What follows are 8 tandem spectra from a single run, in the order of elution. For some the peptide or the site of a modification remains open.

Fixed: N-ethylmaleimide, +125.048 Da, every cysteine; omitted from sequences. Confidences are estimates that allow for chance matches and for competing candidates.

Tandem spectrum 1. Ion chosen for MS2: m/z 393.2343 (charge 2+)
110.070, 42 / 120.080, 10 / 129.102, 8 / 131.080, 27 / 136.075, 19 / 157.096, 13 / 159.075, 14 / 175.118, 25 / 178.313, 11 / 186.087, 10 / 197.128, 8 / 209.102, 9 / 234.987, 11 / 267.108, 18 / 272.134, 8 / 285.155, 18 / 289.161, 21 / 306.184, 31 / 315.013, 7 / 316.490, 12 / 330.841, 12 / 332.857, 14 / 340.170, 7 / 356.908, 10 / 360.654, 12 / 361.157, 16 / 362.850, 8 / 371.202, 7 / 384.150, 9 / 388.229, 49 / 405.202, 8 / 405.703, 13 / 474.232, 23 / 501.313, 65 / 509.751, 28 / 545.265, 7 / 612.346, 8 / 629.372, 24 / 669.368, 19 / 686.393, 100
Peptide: VNAIVNR (90%)
Elemental formula: C33H60N12O10
Peak annotations:
175.118: y1
186.087: int NA
272.134: y2-NH3
285.155: b3
289.161: y2
371.202: y3-NH3
388.229: y3
501.313: y4
669.368: y6-NH3
686.393: y6

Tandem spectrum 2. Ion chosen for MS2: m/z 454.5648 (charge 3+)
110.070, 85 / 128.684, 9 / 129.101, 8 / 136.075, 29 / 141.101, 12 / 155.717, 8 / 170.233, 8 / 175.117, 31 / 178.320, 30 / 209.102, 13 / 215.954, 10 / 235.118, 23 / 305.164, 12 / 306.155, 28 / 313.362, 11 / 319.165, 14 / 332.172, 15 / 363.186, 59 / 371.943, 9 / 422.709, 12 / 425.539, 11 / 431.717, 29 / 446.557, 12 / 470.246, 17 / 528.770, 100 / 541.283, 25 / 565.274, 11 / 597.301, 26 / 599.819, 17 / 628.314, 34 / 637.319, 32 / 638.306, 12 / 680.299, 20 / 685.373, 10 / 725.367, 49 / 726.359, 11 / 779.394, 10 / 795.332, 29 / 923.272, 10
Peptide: unknown

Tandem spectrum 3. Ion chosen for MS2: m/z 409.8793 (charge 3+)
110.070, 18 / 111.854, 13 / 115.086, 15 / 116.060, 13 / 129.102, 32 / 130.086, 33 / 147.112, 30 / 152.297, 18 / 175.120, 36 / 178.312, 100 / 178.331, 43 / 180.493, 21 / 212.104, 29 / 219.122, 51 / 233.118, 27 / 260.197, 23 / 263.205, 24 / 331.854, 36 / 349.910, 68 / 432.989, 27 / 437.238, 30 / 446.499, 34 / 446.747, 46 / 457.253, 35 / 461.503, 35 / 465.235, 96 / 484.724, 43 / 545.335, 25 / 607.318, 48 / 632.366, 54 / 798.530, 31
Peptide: GRNHMSVGELK (90%)
Elemental formula: C50H86N18O16S
Peak annotations:
110.070: imm(H)
129.102: y1-H2O
130.086: y1-NH3
147.112: y1
233.118: b4++
260.197: y2
437.238: a4
465.235: b4
484.724: b9++
545.335: y5
632.366: y6

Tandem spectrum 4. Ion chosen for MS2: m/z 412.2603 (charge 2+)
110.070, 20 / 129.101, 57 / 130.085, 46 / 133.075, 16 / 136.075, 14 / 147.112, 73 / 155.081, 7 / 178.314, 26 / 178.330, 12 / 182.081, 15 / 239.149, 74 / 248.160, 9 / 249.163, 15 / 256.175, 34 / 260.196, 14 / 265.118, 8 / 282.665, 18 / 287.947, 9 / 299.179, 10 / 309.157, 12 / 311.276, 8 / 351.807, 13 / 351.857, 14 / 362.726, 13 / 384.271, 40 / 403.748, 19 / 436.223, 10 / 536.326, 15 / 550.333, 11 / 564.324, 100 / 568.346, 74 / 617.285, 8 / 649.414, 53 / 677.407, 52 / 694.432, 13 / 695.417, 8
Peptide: unidentified

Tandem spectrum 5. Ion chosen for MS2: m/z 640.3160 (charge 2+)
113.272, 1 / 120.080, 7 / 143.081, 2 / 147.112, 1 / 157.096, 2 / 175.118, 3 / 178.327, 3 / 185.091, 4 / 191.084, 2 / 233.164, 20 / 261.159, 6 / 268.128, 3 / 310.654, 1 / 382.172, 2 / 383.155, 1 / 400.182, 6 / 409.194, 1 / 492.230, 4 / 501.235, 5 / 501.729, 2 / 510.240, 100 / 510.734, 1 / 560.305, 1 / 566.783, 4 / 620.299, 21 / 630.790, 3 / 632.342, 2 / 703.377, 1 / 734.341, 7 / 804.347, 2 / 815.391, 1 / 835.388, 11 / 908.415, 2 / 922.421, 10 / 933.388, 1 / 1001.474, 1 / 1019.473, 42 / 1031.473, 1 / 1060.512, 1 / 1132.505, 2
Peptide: FLPSTNPSSSSR (99%)
Elemental formula: C54H86N16O20
Peak annotations:
120.080: imm(F)
157.096: int PS-CO
175.118: y1
185.091: int PS
233.164: a2
261.159: b2
310.654: y6++
400.182: int PSTN
409.194: y8-H2O++
501.235: y10-H2O++
501.729: y10-NH3++
510.240: y10++
566.783: y11++
620.299: y6
734.341: y7
835.388: y8
922.421: y9
1019.473: y10

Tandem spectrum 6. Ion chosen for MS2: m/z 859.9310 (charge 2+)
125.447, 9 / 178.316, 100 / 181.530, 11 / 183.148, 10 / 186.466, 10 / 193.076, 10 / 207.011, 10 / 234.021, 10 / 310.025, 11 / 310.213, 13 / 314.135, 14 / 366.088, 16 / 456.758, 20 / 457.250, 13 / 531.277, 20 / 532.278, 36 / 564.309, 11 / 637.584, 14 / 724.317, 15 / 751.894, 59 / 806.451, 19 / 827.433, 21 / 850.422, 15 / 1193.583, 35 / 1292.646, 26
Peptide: SEPIVEEEPLGAHPSK (90%)
Elemental formula: C75H119N19O27
Species: Rhodotorula toruloides
Peak annotations:
310.213: int PIV
314.135: b3
751.894: y14++
806.451: y8
1193.583: y11
1292.646: y12

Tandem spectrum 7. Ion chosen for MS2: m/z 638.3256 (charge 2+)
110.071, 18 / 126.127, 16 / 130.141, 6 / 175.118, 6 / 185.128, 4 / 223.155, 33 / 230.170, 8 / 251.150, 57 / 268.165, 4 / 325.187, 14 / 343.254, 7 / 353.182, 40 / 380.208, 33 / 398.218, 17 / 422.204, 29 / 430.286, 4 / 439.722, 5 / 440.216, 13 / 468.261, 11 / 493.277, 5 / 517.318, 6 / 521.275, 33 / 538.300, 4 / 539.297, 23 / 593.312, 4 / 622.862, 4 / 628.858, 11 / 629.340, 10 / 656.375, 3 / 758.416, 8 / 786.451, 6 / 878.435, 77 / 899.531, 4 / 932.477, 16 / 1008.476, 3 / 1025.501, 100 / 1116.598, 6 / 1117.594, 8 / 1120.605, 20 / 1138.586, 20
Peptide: HLFPVTNYER (85%) / none of these (15%)
Elemental formula: C59H86N16O16
Peak annotations:
110.071: imm(H)
175.118: y1
223.155: a2
251.150: b2
380.208: b3-H2O
398.218: b3
439.722: y7++
878.435: y7
1008.476: y8-NH3
1025.501: y8
1138.586: y9

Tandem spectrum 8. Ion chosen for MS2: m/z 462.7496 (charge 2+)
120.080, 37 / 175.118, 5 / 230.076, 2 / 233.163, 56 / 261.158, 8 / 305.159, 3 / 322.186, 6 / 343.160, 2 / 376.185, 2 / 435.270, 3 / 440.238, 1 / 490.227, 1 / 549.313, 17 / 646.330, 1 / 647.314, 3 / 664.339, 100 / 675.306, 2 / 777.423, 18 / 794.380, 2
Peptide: LFDFVQR (45%) / none of these (55%)
Peak annotations:
120.080: imm(F)
175.118: y1
233.163: a2
261.158: b2
376.185: b3
490.227: int DFVQ
549.313: y4
646.330: y5-H2O
647.314: y5-NH3
664.339: y5
794.380: y6-NH3

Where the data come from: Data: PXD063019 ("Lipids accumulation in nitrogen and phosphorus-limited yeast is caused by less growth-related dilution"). Organisms in this study: Yarrowia lipolytica and Rhodotorula toruloides. Recorded for this sample: strain: IFO0880; material: cells; method: label-free data-dependent acquisition, Orbitrap Fusion Lumos. The enzyme used for digestion was trypsin. The fragments were produced by HCD.